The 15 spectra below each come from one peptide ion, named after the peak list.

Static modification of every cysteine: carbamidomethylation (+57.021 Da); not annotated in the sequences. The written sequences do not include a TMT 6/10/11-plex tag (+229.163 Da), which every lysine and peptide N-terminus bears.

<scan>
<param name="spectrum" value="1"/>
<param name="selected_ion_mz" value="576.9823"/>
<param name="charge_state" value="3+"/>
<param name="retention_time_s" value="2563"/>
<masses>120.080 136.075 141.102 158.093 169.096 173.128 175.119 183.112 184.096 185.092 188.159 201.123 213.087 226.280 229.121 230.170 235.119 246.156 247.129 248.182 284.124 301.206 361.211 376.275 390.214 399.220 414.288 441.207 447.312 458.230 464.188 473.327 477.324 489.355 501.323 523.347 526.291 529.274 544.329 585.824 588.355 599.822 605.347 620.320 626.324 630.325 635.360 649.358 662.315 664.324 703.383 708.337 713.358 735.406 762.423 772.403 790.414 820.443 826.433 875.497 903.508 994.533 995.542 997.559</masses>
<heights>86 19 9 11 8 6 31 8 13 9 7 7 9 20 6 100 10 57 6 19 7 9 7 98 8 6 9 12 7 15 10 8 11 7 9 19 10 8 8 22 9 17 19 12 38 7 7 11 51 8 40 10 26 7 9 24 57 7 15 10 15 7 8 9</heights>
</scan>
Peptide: ALSSDSILSPAPDAR
Assignment confidence: firm
Close rivals: none found
Matched peaks:
y1 +R	175.119
y2 +A	246.156
y4 +PD	458.230
y5 +A	529.274
y6 +P	626.324
y7 +S	713.358
y8 +L	826.433
b1 +A	301.206
b2 +L	414.288
b3 +S	501.323
b4 +S	588.355
b5 +D	703.383
b6 +S	790.414
b7 +I	903.508
y1-17	158.093
y4-17	441.207
b6-18	772.403
a3	473.327
a6	762.423
a7	875.497
int APD	284.124
whole tag	230.170

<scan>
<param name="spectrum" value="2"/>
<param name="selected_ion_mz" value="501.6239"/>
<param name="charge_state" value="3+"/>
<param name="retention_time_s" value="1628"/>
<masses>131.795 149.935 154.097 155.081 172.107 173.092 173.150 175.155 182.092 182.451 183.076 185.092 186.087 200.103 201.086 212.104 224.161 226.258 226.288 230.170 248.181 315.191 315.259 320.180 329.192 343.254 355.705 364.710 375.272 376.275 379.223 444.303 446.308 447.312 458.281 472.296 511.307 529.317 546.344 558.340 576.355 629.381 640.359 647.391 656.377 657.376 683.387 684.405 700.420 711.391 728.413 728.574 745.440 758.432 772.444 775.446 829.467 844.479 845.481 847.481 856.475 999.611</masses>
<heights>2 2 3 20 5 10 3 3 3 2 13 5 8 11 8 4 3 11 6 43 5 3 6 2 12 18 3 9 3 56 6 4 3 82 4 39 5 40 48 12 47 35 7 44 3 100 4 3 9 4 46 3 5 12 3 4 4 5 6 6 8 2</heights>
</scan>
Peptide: LEGQAQAEAK
Assignment confidence: firm
Close rivals: none found
Matched peaks:
y1 +K	376.275
y2 +A	447.312
y2^2+	224.161
y3 +E	576.355
y4 +A	647.391
y5 +Q	775.446
b1 +L	343.254
b2 +E	472.296
b3 +G	529.317
b4 +Q	657.376
b5 +A	728.413
b6 +Q	856.475
y3-18	558.340
y4-18	629.381
y4-18^2+	315.191
y5-18^2+	379.223
y6-17	829.467
b3-18	511.307
b5-17	711.391
a1	315.259
a2	444.303
a5	700.420
int QA-28	172.107
int AE-28	173.092
int AE-18	183.076
int GQ	186.087
int QA	200.103
int AE	201.086
whole tag	230.170

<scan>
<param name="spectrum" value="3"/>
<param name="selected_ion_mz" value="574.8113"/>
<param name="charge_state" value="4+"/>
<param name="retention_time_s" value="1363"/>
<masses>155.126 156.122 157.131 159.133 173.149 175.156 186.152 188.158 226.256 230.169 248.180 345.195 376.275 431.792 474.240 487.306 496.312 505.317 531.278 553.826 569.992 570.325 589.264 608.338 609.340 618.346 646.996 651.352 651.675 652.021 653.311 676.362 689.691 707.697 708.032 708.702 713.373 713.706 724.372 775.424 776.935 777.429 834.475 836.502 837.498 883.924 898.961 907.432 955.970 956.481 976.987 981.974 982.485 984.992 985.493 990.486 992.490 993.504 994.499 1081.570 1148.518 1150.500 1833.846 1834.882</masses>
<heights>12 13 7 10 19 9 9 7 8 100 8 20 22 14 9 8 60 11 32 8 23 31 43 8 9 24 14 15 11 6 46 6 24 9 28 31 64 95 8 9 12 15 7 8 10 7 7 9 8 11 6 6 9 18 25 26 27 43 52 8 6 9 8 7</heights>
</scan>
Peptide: DEDKDEDEKEK
Assignment confidence: firm
Close rivals: none found
Matched peaks:
y1 +K	376.275
y2 +E	505.317
y3^2+ +K	431.792
y4^2+ +E	496.312
y5^2+ +D	553.826
y6^2+ +E	618.346
y8^3+ +KD	569.992
y9^3+ +D	608.338
y10^3+ +E	651.352
b1 +D	345.195
b2 +E	474.240
b3 +D	589.264
b5^2+ +KD	531.278
b7^2+ +ED	653.311
y2-18	487.306
y6-18^2+	609.340
whole tag	230.169
y8^3+ isotope	570.325

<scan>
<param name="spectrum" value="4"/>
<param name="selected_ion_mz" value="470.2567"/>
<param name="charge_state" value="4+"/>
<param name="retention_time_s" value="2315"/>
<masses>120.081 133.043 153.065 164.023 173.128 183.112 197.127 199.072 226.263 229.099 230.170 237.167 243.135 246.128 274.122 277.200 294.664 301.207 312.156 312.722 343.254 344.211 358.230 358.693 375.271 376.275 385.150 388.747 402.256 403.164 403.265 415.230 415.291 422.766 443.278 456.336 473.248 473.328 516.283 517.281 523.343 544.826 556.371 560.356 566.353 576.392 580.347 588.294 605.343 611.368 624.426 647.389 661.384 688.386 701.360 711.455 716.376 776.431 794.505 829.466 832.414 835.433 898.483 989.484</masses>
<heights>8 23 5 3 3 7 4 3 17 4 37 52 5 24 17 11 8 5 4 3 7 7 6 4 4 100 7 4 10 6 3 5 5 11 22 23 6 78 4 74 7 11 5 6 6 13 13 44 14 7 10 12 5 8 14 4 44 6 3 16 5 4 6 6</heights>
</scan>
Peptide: ATDAQLCLESSPK
Assignment confidence: firm
Close rivals: none found
Matched peaks:
y1 +K	376.275
y2 +P	473.328
y2^2+	237.167
y3 +S	560.356
y4 +S	647.389
y5 +E	776.431
b1 +A	301.207
b2 +T	402.256
b3 +D	517.281
b5 +AQ	716.376
b6 +L	829.466
b7 +C	989.484
a5	688.386
int LE	243.135
int LC-28	246.128
int LC	274.122
int CLE-18	385.150
int CLE	403.164
imm(C(cam))	133.043
whole tag	230.170

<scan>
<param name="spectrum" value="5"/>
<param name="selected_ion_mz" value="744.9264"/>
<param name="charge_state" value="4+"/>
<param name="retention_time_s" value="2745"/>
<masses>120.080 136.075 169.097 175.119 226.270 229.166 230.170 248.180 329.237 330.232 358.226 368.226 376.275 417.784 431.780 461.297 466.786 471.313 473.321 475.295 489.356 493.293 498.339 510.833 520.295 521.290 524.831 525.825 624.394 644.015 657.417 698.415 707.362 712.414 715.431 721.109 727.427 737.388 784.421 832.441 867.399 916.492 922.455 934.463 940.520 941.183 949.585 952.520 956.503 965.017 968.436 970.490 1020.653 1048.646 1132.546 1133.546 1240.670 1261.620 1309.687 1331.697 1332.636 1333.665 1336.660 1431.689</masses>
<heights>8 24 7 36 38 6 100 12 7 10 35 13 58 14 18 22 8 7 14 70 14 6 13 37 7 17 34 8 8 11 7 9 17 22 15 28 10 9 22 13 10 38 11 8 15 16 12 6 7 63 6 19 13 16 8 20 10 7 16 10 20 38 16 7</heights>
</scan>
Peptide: KQFSVPPAPTRPSCPAVAEIPLR
Assignment confidence: good
Close rivals: none found
Matched peaks:
y1 +R	175.119
y4 +IPL	498.339
y6 +AE	698.415
y12	1309.687
y15^2+ +PTR	832.441
y17^2+ +PA	916.492
y18^2+ +P	965.017
b3^2+ +KQF	431.780
b4 +S	949.585
b4^2+	475.295
b5 +V	1048.646
b5^2+	524.831
y3-17	368.226
y18-17^2+	956.503
b4-17^2+	466.786
a5	1020.653
imm(F)	120.080
whole tag	230.170

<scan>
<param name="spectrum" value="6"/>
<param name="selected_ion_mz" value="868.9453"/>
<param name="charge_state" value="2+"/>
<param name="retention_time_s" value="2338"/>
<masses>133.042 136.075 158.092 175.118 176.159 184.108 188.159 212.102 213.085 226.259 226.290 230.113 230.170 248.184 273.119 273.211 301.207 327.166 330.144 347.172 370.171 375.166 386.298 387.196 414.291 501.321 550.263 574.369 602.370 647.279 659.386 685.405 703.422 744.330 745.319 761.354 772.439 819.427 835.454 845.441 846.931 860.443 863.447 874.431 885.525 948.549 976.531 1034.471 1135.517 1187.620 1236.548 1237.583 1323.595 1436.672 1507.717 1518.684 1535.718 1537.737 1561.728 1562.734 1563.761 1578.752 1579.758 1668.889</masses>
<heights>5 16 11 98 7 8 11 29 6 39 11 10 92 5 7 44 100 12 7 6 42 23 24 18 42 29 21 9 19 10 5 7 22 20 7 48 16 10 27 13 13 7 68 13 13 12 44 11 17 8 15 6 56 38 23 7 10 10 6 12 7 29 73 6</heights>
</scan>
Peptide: AISTTCIPNYPDR
Assignment confidence: firm
Close rivals: none found
Matched peaks:
y1 +R	175.118
y3 +PD	387.196
y4 +Y	550.263
y6 +PN	761.354
y7 +I	874.431
y8 +C	1034.471
y9 +T	1135.517
y11 +ST	1323.595
y12 +I	1436.672
b1 +A	301.207
b2 +I	414.291
b3 +S	501.321
b4 +T	602.370
b5 +T	703.422
b6 +C	863.447
b7 +I	976.531
b9 +PN	1187.620
y1-17	158.092
y2-17	273.119
y3-17	370.171
y5-17	647.279
y6-17	744.330
b5-18	685.405
b6-18	845.441
a1	273.211
a2	386.298
a6	835.454
int PN-28	184.108
int PN	212.102
int PD	213.085
int TCI	375.166
imm(C(cam))	133.042
imm(Y)	136.075
whole tag	230.170

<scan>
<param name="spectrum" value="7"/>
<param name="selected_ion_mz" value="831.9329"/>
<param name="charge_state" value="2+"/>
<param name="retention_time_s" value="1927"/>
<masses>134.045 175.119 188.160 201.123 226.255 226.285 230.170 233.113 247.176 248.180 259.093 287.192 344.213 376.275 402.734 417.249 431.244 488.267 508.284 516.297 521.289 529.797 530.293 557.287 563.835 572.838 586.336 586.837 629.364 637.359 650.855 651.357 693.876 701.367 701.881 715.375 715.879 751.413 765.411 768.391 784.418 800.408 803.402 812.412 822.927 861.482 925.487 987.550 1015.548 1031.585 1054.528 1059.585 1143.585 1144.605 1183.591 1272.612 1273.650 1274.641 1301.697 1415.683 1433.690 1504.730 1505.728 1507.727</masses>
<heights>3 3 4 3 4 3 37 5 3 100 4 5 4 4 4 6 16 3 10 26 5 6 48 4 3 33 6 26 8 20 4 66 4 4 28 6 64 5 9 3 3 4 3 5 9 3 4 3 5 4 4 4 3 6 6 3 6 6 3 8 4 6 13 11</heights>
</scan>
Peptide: GGTM[+15.9949]VTYGGM[+15.9949]AK
Assignment confidence: good
Close rivals: none found
Matched peaks:
y1 +K	376.275
y4 +GM[+15.9949]A	651.357
b1 +G	287.192
b2 +G	344.213
y8-17	1054.528
precursor-18^2+	822.927
whole tag	230.170

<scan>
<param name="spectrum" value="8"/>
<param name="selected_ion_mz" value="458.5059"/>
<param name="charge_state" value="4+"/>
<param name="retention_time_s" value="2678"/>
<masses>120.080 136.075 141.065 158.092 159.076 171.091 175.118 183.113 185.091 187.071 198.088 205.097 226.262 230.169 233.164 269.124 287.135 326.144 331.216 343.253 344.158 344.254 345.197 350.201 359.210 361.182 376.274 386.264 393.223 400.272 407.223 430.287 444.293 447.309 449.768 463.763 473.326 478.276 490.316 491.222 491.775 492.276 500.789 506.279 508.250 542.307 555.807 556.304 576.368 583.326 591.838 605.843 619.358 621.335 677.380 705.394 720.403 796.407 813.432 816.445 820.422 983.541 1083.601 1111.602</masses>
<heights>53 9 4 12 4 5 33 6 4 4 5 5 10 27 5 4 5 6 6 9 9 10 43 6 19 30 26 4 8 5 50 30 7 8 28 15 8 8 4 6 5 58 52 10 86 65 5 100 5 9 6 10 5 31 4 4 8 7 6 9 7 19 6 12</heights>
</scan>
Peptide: RPSENLGQVLFGER
Assignment confidence: firm
Close rivals: none found
Matched peaks:
y1 +R	175.118
y3 +GE	361.182
y4 +F	508.250
y5 +L	621.335
y6 +V	720.403
b4^2+	350.201
b5 +N	813.432
b5^2+	407.223
b6^2+ +L	463.763
b7 +G	983.541
b7^2+	492.276
b8 +Q	1111.602
b8^2+	556.304
b9^2+ +V	605.843
y1-17	158.092
y2-17	287.135
y3-17	344.158
y4-17	491.222
b5-17	796.407
a8	1083.601
int GE-28	159.076
int PS	185.091
int GE	187.071
int FG	205.097
imm(F)	120.080
whole tag	230.169

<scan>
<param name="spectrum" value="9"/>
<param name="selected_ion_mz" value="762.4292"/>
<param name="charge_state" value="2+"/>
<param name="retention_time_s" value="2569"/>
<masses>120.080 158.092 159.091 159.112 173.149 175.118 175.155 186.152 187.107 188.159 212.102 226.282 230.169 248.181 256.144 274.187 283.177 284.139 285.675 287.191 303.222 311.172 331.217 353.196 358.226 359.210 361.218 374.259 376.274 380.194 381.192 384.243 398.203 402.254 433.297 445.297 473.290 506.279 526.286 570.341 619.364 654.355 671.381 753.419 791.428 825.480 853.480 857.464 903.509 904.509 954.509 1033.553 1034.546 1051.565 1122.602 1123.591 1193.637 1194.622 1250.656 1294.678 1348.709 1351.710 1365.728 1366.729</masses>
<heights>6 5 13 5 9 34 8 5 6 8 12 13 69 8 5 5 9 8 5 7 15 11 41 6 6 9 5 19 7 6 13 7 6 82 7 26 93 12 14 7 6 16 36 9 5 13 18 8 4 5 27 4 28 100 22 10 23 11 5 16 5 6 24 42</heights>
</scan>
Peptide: TAAPPWPGGVSVR
Assignment confidence: firm
Close rivals: none found
Matched peaks:
y1 +R	175.118
y2 +V	274.187
y3 +S	361.218
y7	671.381
y8 +W	857.464
y9 +P	954.509
y10 +P	1051.565
y10^2+	526.286
y11 +A	1122.602
y12 +A	1193.637
b1 +T	331.217
b2 +A	402.254
b3 +A	473.290
b4 +P	570.341
b6 +PW	853.480
y1-17	158.092
y7-17	654.355
y10-18	1033.553
y10-17	1034.546
b2-18	384.243
a1	303.222
a2	374.259
a3	445.297
a6	825.480
precursor-18^2+	753.419
int VS-28	159.112
int VS	187.107
int PGG	212.102
int PW-28	256.144
int PW	284.139
int PGGV	311.172
int PPW	381.192
int PGGVS	398.203
imm(W)	159.091
whole tag	230.169

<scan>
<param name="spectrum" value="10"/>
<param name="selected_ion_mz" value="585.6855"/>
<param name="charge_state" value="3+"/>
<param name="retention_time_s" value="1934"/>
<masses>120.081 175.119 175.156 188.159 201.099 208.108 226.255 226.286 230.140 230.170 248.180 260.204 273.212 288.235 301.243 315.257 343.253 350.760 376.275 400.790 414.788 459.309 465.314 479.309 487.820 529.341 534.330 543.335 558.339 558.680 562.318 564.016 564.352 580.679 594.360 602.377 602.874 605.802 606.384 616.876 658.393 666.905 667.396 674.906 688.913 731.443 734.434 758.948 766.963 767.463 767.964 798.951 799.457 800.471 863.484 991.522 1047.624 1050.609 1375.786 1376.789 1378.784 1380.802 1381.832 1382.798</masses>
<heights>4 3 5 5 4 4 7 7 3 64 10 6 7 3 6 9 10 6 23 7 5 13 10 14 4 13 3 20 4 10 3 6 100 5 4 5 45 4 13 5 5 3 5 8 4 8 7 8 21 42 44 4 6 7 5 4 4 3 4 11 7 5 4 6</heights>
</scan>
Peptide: IKQEQFM[+15.9949]K
Assignment confidence: good
Close rivals: none found
Matched peaks:
y1 +K	376.275
b1 +I	343.253
b2^2+ +K	350.760
b3^2+ +Q	414.788
b4^2+ +E	479.309
b5^2+ +Q	543.335
b6^2+ +F	616.876
y2-64	459.309
y3-64	606.384
y4-64	734.434
y5-64	863.484
b5-18^2+	534.330
a1	315.257
precursor-64^3+	564.352
imm(F)	120.081
whole tag	230.170

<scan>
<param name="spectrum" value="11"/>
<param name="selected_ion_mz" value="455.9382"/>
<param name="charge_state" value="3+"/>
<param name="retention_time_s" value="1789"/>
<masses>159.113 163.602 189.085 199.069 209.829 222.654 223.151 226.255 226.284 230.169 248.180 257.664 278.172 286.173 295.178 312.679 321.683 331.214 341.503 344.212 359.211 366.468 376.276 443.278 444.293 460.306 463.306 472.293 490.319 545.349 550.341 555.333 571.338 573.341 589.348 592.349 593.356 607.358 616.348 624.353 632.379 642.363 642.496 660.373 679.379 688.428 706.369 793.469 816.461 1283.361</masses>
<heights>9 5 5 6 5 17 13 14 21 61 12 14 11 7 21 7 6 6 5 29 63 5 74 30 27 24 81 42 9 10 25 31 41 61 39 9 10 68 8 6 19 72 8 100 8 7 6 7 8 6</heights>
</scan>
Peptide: EITSVGSSK
Assignment confidence: firm
Close rivals: none found
Matched peaks:
y1 +K	376.276
y2 +S	463.306
y3 +S	550.341
y4 +G	607.358
y6 +SV	793.469
b1 +E	359.211
b2 +I	472.293
b3 +T	573.341
b4 +S	660.373
b6 +VG	816.461
y2-18^2+	223.151
y4-18	589.348
y4-18^2+	295.178
b3-18	555.333
b4-18	642.363
a1	331.214
a2	444.293
a3	545.349
a4	632.379
int TS	189.085
whole tag	230.169

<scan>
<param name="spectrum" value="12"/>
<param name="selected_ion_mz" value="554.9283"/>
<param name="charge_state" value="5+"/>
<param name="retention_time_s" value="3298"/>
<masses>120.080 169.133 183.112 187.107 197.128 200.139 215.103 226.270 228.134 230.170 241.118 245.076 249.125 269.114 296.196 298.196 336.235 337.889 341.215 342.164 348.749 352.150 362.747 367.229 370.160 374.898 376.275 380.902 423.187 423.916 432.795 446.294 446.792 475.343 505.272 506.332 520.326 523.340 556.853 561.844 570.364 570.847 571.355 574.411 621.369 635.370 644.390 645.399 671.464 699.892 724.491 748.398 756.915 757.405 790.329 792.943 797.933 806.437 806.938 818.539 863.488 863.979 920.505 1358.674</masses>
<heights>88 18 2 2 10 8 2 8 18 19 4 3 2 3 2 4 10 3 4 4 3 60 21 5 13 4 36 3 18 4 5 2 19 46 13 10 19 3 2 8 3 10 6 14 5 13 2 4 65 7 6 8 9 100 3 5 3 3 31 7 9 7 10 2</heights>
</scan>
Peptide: HKPAFTEEDVLNIFPVVK
Assignment confidence: firm
Close rivals: none found
Matched peaks:
y1 +K	376.275
y2 +V	475.343
y3 +V	574.411
y4 +P	671.464
y4^2+	336.235
y5 +F	818.539
b1 +H	367.229
b2 +K	724.491
b2^2+	362.747
b4^2+ +PA	446.792
b4^3+	298.196
b5^2+ +F	520.326
b6^2+ +T	570.847
b6^3+	380.902
b7^2+ +E	635.370
b7^3+	423.916
b8^2+ +E	699.892
b9^2+ +D	757.405
b9^3+	505.272
b10^2+ +V	806.938
b11^2+ +L	863.488
b12^2+ +N	920.505
b6-18^2+	561.844
b9-18^2+	748.398
b10-18^2+	797.933
int PV-28	169.133
int DV-28	187.107
int PV	197.128
int LN-28	200.139
int DV	215.103
int LN	228.134
int ED	245.076
int FT	249.125
int PVV	296.196
int LNI	341.215
imm(F)	120.080
whole tag	230.170

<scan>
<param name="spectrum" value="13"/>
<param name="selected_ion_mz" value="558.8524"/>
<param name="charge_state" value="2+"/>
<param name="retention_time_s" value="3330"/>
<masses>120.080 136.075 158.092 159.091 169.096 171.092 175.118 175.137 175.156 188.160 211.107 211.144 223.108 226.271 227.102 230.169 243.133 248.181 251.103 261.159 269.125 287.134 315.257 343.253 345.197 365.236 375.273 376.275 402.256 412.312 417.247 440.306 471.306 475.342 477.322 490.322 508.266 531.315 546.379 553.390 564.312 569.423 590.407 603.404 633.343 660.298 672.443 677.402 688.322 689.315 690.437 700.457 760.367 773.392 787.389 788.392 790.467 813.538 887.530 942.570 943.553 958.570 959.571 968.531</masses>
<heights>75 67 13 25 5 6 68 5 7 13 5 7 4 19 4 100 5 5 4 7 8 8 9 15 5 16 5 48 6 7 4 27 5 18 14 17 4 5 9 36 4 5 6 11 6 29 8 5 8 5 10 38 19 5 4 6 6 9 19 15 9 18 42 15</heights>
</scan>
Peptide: PLLFLER
Assignment confidence: firm
Close rivals: none found
Matched peaks:
y1 +R	175.118
y3 +LE	417.247
y4 +F	564.312
y5 +L	677.402
y6 +L	790.467
b2 +PL	440.306
b3 +L	553.390
b4 +F	700.457
b5 +L	813.538
b6 +E	942.570
y1-17	158.092
y2-17	287.134
a2	412.312
imm(F)	120.080
whole tag	230.169

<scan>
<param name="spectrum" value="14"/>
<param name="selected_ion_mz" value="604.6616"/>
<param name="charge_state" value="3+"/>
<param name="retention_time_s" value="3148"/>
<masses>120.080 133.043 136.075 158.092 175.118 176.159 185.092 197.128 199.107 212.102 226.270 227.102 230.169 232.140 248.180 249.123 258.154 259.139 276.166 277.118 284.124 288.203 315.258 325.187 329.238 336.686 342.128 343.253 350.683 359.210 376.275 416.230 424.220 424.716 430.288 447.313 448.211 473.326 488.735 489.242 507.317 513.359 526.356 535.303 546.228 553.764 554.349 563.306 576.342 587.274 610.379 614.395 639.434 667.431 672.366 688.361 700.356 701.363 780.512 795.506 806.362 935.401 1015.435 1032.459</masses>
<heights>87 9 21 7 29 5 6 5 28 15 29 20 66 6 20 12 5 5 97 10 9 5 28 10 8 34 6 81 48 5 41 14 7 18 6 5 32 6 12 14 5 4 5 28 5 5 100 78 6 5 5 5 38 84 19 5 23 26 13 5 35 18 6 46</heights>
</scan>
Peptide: IPNLLPEGSVDGDTR
Assignment confidence: firm
Close rivals: none found
Matched peaks:
y1 +R	175.118
y2 +T	276.166
y4 +GD	448.211
y8	806.362
y9 +E	935.401
y10 +P	1032.459
b1 +I	343.253
b3 +PN	554.349
b4 +L	667.431
b5 +L	780.512
y1-17	158.092
y2-18	258.154
y2-17	259.139
y10-17	1015.435
a1	315.258
a3	526.356
a4	639.434
int PE-28	199.107
int PN	212.102
int PE	227.102
int PEG	284.124
int PNL	325.187
whole tag	230.169

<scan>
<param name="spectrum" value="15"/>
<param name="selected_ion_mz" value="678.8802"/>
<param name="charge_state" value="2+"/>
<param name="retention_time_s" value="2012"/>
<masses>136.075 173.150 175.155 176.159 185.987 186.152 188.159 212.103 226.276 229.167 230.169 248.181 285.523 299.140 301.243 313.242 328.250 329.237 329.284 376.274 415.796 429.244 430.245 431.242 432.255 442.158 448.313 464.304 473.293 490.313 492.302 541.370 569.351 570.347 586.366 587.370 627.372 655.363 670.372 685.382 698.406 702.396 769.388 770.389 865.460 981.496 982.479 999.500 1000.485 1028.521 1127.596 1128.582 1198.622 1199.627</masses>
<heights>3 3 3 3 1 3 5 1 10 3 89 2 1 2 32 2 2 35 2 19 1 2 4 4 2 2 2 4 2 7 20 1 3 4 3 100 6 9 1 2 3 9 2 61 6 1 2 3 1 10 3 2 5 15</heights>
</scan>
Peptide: VYYDPNK
Assignment confidence: firm
Close rivals: none found
Matched peaks:
y1 +K	376.274
y2 +N	490.313
y3 +P	587.370
y4 +D	702.396
y5 +Y	865.460
y6 +Y	1028.521
b1 +V	329.237
b2 +Y	492.302
b3 +Y	655.363
b4 +D	770.389
y2-17	473.293
y3-17	570.347
a1	301.243
a2	464.304
a3	627.372
precursor-17^2+	670.372
int PN	212.103
int YYD	442.158
imm(Y)	136.075
whole tag	230.169

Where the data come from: The material is from Homo sapiens. Recorded for this sample: strain: SaOS-2; material: osteosarcoma cells; tmt mix: MST4 overexpression and empty vector control, three replicates each. For digestion, trypsin was used. Setup: Orbitrap Fusion, HCD.